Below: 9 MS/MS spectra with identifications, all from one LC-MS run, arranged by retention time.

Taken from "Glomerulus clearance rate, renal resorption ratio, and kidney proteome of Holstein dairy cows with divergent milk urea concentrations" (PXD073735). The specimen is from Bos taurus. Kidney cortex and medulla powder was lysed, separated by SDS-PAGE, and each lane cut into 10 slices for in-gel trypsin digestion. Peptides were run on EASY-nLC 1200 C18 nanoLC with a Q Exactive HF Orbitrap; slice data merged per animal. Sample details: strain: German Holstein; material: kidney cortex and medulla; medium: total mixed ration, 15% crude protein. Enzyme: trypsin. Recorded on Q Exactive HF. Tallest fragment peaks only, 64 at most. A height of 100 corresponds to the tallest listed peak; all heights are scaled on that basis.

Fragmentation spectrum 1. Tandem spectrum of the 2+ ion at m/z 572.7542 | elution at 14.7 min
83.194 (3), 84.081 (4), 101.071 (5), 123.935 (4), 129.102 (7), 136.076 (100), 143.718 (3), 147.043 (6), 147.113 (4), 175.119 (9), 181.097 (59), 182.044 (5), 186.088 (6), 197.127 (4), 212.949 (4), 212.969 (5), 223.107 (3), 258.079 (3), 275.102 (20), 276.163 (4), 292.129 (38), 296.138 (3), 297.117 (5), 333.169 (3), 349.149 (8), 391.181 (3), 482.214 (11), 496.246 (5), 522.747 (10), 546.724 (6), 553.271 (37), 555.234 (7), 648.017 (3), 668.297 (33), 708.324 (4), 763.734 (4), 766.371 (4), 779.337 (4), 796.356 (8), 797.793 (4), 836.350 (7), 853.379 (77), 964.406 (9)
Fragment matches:
  175.12 y1
  276.16 y2
  496.25 y4
  553.27 y5
  668.30 y6
  796.36 y7
  853.38 y8
  292.13 b2
  349.15 b3
  779.34 y7-17
  836.35 y8-17
  964.41 y9-17
  482.21 y9-18^2
  275.10 b2-17
  186.09 internal-QG
  101.07 immonium Q
  136.08 immonium Y
Interpretation: YQGQN[Deamidated]GGYTR
Match confidence: almost certain
Bond coverage: 7 of 9

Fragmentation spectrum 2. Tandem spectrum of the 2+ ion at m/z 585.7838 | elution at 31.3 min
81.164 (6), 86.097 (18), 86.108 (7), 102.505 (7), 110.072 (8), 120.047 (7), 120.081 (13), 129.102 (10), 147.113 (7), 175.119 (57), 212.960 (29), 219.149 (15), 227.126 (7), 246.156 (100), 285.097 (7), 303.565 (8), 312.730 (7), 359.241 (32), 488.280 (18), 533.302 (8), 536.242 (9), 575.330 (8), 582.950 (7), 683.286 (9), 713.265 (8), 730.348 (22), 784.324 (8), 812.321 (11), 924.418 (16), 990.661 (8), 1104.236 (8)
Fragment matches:
  175.12 y1
  246.16 y2
  359.24 y3
  488.28 y4
  924.42 y7
  536.24 y8^2
  683.29 b5
  812.32 b6
  219.15 a2
  784.32 a6
  86.10 immonium L/I
  120.08 immonium F
Interpretation: VFERC[Trioxidation]ELAR
Match confidence: highly likely
Bond coverage: 6 of 8

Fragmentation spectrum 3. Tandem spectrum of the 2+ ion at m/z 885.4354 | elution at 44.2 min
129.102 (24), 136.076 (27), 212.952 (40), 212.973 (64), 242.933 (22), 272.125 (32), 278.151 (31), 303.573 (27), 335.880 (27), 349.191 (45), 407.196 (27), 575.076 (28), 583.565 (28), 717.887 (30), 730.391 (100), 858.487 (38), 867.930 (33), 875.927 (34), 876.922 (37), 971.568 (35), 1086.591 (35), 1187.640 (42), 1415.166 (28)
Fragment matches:
  278.15 y2
  349.19 y3
  730.39 y7
  858.49 y8
  971.57 y9
  1086.59 y10
  1187.64 y11
  272.13 b3
  129.10 y1-18
  875.93 parent-18^2
  136.08 immonium Y
Interpretation: N[Deamidated]GVYM[Oxidation]TDIKPQGVAMK selected as M+1
Match confidence: highly likely
Bond coverage: 8 of 15
Source protein: Na(+)/H(+) exchange regulatory cofactor NHE-RF3 (PDZK1, Q3T0X8)
Position in protein: 155-170

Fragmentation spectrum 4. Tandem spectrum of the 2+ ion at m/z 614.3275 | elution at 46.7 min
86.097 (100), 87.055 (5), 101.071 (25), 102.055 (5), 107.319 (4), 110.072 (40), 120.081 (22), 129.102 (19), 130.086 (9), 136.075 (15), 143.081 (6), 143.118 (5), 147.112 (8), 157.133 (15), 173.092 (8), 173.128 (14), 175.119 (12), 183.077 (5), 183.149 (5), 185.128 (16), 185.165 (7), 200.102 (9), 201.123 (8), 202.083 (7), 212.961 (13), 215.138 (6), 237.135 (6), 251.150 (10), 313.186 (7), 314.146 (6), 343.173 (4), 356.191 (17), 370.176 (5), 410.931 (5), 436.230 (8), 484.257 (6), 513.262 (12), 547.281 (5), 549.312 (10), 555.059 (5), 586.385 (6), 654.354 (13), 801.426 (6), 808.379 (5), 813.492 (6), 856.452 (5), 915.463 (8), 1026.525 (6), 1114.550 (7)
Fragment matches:
  356.19 y3
  654.35 y6
  801.43 y7
  915.46 y8
  1114.55 y10
  185.13 b2
  313.19 b3
  201.12 y2-18
  513.26 y9-18^2
  157.13 a2
  200.10 internal-AQ
  251.15 internal-HL
  314.15 internal-AQN
  436.23 internal-GLQH
  86.10 immonium L/I
  87.06 immonium N
  101.07 immonium Q
  110.07 immonium H
  120.08 immonium F
Interpretation: IAQNFGLQHLS
Match confidence: almost certain
Bond coverage: 6 of 10
Source protein: Adenylate kinase 4, mitochondrial (AK4, Q0VCP1)
Position in protein: 25-35
Termini: one end was not made by the enzyme

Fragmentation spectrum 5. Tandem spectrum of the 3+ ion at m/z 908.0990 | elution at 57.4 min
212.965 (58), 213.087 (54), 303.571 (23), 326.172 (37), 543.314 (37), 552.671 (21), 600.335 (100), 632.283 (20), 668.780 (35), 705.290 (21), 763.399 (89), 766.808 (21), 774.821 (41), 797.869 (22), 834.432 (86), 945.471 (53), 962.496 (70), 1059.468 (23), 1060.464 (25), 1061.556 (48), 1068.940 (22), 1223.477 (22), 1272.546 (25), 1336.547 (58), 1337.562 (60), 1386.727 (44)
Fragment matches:
  543.31 y5
  600.34 y6
  763.40 y7
  834.43 y8
  962.50 y9
  1061.56 y10
  1386.73 y13
  632.28 b5
  1059.47 b10
  1336.55 b12
  668.78 b12^2
  774.82 b14^2
  945.47 y9-17
  213.09 internal-PD
  326.17 internal-PDL
  1060.46 b10 isotope
Interpretation: M[Oxidation]AYIHPASGDYNPDLVQAYGPGLEK
Match confidence: highly likely
Runners-up: MAYIH[Oxidation]PASGDYNPDLVQAYGPGLEK [less likely]
Bond coverage: 10 of 24
Source protein: Filamin B (FLNB, E1BKX7)
Position in protein: 633-657
Termini: one end was not made by the enzyme

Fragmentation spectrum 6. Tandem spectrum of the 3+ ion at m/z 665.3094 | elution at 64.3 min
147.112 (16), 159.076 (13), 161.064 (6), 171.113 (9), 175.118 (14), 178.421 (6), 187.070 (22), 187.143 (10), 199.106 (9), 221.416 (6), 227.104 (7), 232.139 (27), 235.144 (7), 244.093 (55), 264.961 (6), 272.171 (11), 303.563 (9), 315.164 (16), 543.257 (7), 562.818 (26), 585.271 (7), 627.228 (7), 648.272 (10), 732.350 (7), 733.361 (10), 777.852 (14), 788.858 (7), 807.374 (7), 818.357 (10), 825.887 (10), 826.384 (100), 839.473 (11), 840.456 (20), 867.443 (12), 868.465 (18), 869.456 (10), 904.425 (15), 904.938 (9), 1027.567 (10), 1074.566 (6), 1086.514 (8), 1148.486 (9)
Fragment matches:
  175.12 y1
  272.17 y2
  867.44 y6
  777.85 y11^2
  826.38 y12^2
  904.43 y14^2
  187.07 b2
  244.09 b3
  159.08 a2
  171.11 internal-PT-28
  199.11 internal-PT
Interpretation: DAGVPTYMYEFQ[Deamidated]YRPR
Match confidence: highly likely
Bond coverage: 7 of 15
Source protein: Carboxylic ester hydrolase (BREH1, F6RL89)
Position in protein: 439-454

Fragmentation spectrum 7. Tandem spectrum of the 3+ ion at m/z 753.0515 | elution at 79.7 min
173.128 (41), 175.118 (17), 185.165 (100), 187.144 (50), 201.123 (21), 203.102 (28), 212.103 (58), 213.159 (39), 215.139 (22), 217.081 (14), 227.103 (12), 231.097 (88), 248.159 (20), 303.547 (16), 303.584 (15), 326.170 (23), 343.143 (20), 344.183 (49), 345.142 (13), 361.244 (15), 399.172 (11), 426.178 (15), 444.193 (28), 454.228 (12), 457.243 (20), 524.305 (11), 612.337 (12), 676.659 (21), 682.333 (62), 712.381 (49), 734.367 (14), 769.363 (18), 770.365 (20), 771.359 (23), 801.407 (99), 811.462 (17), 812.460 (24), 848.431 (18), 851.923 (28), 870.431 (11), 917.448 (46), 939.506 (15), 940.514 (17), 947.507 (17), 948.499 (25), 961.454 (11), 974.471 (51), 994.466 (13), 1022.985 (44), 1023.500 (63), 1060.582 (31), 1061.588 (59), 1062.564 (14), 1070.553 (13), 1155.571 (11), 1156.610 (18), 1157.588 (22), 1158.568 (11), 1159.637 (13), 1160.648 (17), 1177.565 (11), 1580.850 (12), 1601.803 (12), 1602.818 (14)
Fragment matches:
  248.16 y2
  361.24 y3
  524.31 y4
  712.38 y6
  811.46 y7
  939.51 y8
  1155.57 y10
  1601.80 y14
  801.41 y14^2
  851.92 y15^2
  917.45 y16^2
  974.47 y17^2
  1022.99 y18^2
  682.33 y18^3
  213.16 b2
  185.17 a2
  343.14 internal-PNM
  345.14 internal-SEQ
  940.51 y8 isotope
  1602.82 y14 isotope
Interpretation: LVPNMTPEVVSEQVTSYLTK and a sodium ion in place of a proton (+21.982 Da), position not fixed by the fragments
Match confidence: highly likely
Source protein: Cytosolic non-specific dipeptidase (CNDP2, Q3ZC84)
Position in protein: 344-363

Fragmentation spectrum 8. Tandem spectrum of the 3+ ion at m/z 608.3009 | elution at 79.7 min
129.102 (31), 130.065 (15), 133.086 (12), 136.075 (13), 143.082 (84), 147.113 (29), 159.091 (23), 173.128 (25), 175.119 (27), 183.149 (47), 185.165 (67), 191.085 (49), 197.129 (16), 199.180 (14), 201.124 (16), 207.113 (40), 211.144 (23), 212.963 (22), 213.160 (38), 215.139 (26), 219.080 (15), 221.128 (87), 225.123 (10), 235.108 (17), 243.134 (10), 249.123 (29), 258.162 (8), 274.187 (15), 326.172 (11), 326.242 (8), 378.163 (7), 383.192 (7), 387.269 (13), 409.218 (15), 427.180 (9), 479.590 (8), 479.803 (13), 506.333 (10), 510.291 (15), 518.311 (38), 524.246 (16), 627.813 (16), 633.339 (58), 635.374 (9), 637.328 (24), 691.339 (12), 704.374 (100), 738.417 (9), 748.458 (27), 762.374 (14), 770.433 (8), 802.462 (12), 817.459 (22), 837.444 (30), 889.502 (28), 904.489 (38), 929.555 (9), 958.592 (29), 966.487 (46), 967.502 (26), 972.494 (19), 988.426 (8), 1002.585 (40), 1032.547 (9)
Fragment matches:
  175.12 y1
  274.19 y2
  387.27 y3
  518.31 y4
  633.34 y5
  704.37 y6
  817.46 y7
  904.49 y8
  1032.55 y10
  235.11 b2
  988.43 b10-18
  207.11 a2
  159.09 immonium W
Interpretation: SFQQGGWGASLADMLVR
Match confidence: almost certain
Bond coverage: 10 of 16
Source protein: Isoamyl acetate-hydrolyzing esterase 1 homolog (IAH1, Q3SZ16)
Position in protein: 29-45
Termini: one end was not made by the enzyme

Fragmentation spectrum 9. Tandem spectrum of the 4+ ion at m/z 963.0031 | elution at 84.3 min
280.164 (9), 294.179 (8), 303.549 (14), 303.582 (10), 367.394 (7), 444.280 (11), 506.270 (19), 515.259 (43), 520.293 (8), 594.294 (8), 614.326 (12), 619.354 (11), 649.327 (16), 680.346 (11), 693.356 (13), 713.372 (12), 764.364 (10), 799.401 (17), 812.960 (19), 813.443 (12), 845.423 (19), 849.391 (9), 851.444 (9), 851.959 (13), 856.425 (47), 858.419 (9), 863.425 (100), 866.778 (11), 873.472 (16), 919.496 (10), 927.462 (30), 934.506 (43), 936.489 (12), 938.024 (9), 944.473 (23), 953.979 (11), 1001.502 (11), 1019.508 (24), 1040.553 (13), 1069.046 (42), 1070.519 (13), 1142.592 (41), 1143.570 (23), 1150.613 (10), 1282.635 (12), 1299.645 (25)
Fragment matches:
  515.26 y4
  614.33 y5
  799.40 y7
  856.43 y8
  927.46 y9
  1040.55 y10
  1019.51 b19^2
  1069.05 b20^2
  1142.59 b21^2
  1150.61 y11-18
Interpretation: WPGVLPAGHVIHEPTSLMDVFPTVVQLAGGQVPQDR selected as M+1
Match confidence: highly likely
Bond coverage: 9 of 35
Source protein: Sulfatase N-terminal domain-containing protein (LOC516494, A0ABI0NMJ8)
Position in protein: 398-433